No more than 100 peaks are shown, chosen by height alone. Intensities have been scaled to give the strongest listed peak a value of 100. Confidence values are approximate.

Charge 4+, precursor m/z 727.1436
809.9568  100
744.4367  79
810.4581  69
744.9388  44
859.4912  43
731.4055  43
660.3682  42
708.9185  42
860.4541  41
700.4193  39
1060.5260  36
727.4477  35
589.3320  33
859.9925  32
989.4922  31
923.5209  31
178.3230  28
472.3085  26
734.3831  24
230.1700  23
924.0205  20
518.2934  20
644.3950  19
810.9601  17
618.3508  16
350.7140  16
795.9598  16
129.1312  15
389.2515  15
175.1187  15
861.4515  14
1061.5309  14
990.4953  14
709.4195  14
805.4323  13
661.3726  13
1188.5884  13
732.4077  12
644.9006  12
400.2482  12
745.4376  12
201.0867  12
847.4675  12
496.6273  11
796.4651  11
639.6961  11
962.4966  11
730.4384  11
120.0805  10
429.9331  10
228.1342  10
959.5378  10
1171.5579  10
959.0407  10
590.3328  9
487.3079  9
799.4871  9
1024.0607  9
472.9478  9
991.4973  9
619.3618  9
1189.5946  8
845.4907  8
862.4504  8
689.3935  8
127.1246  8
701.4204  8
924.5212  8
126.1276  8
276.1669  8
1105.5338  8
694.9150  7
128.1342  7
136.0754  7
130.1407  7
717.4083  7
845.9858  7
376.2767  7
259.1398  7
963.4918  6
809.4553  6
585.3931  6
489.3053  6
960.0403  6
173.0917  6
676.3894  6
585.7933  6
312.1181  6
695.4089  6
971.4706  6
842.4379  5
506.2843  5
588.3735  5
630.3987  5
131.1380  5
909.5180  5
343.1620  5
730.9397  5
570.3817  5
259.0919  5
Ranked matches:
1. K[TMT6plex]NLDVMK[TMT6plex]EAMVQAEEAAAEITR, weak, 60%
2. [TMT6plex]-KNLDVMK[TMT6plex]EAMVQAEEAAAEITR, very weak, 35%
Organism: Homo sapiens; Measured neutral mass: 2904.545 Da
What each peak is (first sequence): 809.9568 b10^2, 744.4367 b9^2, 810.4581 b10^2 iso1, 744.9388 b9^2 iso1, 859.4912 b11^2, 731.4055 y7, 660.3682 y6, 708.9185 b8^2, 860.4541 y8, 700.4193 b4, 1060.5260 y10, 589.3320 y5, 859.9925 b11^2 iso1, 989.4922 y9, 923.5209 b12^2, 472.3085 b2, 230.1700 intact tag, 924.0205 b12^2 iso1, 518.2934 y4, 644.3950 b7^2, 810.9601 b10^2 iso2, 618.3508 int(MK[TMT6plex]E), 350.7140 b4^2, 129.1312 tag reporter, 389.2515 y3, 175.1187 y1, 861.4515 y8 iso1, 1061.5309 y10 iso1, 990.4953 y9 iso1, 709.4195 b8^2 iso1, 661.3726 y6 iso1, 1188.5884 y11, 732.4077 y7 iso1, 644.9006 b7^2 iso1, 400.2482 b5^2, 745.4376 b9^2 iso2, 201.0867 int(EA), 496.6273 b9^3, 639.6961 b13^3, 429.9331 b7^3, 228.1342 int(NL), 959.5378 b13^2 iso1, 1171.5579 y11-NH3, 959.0407 b13^2, 590.3328 y5 iso1, 487.3079 int(K[TMT6plex]E), 799.4871 b5, 472.9478 b8^3, 991.4973 y9 iso2, 1189.5946 y11 iso1, 862.4504 y8 iso2, 127.1246 tag reporter, 701.4204 b4 iso1, 924.5212 b12^2 iso2, 126.1276 tag reporter, 276.1669 y2, 128.1342 tag reporter, 130.1407 tag reporter, 259.1398 y2-NH3, 585.3931 b3, 489.3053 int(MK[TMT6plex]), 960.0403 b13^2 iso2, 173.0917 int(EA-CO), 585.7933 y11-H2O^2, 842.4379 y8-H2O, 588.3735 int(VMK[TMT6plex]), 131.1380 tag reporter, 343.1620 int(NLD), 259.0919 int(EE)

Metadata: Taxon: Homo sapiens. Experimental condition: material: cultured cells. Proteolysis: trypsin. MS2 spectra: HCD, acquired on Orbitrap Fusion Lumos.